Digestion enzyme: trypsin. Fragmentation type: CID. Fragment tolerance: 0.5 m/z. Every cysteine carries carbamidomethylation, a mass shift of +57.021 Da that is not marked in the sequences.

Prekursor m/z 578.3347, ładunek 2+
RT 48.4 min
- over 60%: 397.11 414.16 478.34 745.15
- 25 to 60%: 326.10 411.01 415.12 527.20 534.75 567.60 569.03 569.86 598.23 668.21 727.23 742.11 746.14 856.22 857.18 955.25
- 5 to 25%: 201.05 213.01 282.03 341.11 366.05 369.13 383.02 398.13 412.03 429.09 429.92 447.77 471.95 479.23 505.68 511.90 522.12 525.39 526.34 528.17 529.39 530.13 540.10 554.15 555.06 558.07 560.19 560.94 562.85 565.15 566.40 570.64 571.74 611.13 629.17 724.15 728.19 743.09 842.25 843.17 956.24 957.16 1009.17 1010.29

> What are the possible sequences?
VTVEEALPGIK
Probability: 0.99

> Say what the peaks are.
mz,ion
201.05,b2
282.03,b3-H2O
397.11,y4-NH3
398.13,y4-NH3 M+1
411.01,b4-H2O
412.03,b4-H2O M+1
414.16,y4
415.12,y4 M+1
429.09,b4
478.34,y9^2+
527.20,y5
528.17,y5 M+1
530.13,a5
540.10,b5-H2O
558.07,b5
569.03,prec-H2O^2+
598.23,y6
611.13,b6-H2O
629.17,b6
724.15,b7-H2O
727.23,y7
728.19,y7 M+1
742.11,b7
743.09,b7 M+1
856.22,y8
857.18,y8 M+1
955.25,y9
956.24,y9 M+1